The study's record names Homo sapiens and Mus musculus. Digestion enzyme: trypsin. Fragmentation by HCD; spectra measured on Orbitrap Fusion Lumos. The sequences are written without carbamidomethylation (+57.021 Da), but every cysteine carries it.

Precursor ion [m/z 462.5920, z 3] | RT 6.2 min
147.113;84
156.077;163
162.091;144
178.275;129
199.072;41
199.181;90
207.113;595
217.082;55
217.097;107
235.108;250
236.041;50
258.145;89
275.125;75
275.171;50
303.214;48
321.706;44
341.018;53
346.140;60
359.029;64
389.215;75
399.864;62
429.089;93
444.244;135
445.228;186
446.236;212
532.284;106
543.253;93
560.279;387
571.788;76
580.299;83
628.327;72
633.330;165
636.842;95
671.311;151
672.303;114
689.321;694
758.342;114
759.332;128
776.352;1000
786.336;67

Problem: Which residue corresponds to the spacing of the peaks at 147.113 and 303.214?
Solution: Measured gap 156.101 versus residue mass 156.101: a match to arginine (R).

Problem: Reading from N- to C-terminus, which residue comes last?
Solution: Lysine (K)

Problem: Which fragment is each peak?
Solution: y1+ (147.113), y2+ (303.214), y4+ (532.284), y5+ (633.330), y7++ (445.228), y9++ (580.299), y10++ (636.842), y9-NH3++ (571.788), y10-NH3++ (628.327), a2+ (199.181)

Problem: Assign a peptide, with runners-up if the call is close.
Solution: LIRNQQTNDRK
Match confidence: firm
Not ruled out: none
Probably co-isolated: FSENGNQK (2+, m/z 462.21): b2+ (235.108), y2+ (275.171), y3+ (389.215), y4+ (446.236), y5+ (560.279), y6+ (689.321), y7+ (776.352)